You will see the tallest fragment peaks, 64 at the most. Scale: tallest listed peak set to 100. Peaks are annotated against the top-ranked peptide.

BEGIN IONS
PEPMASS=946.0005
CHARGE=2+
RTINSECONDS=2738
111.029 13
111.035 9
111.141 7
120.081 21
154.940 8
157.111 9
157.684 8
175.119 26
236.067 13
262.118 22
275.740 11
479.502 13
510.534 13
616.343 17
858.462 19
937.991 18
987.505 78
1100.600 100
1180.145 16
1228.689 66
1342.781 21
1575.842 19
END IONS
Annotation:
y1 +R	175.119
y5	616.343
y7 +EL	858.462
y8 +E	987.505
y9 +I	1100.600
y10 +K	1228.689
b2 +FN	262.118
imm F	120.081
Peptide call: FNNSSLKIEELQEALR, probability 90%
Mods: none; Formula: C82H135N23O28; Residues whose order the peaks leave open: F1-N2, N3-L6, E10-L11, Q12-L15

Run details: The material is from Homo sapiens. The proteins were cleaved with trypsin. The fragmentation method was HCD.